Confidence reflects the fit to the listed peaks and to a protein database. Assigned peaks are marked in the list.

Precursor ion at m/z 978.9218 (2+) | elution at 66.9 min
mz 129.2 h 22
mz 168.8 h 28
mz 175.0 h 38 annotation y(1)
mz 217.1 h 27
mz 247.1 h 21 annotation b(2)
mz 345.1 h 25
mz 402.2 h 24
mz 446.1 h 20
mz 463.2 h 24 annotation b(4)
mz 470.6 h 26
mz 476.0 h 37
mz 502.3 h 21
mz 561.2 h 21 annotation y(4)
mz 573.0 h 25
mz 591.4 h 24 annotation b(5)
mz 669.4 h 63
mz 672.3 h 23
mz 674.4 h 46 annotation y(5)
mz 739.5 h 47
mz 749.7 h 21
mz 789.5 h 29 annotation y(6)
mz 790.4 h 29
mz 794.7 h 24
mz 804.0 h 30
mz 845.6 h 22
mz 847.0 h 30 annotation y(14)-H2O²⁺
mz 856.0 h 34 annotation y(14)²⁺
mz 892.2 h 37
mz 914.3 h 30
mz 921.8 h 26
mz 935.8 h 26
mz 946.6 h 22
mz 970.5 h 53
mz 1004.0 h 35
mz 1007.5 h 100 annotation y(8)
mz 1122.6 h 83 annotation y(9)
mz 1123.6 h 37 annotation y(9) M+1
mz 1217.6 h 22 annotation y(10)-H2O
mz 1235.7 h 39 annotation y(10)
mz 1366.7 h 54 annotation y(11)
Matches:
  DMSEQMLDSMDIEKER (confident)
Molecular formula: C77H129N21O32S3
Monoisotopic mass: 1955.8275 Da
Intensity explained: 45%
Bond coverage: 10 of 15
Protein match: Elongation factor 4 (lepA, B7KR78)
Taxon: Methylorubrum extorquens
Order not fixed by the main ion series: D1-M2, S3-E4, S9-M10, E13-E15

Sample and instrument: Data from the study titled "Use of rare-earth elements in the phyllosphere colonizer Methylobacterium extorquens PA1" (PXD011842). The sample comes from Methylorubrum extorquens PA1. Experimental condition: strain: PA1; material: bacterial cells. The peptides come from proteins digested with trypsin. Precursors were fragmented using HCD; instrument: Orbitrap Fusion. Low-resolution MS/MS; allow 0.5 m/z on fragment masses.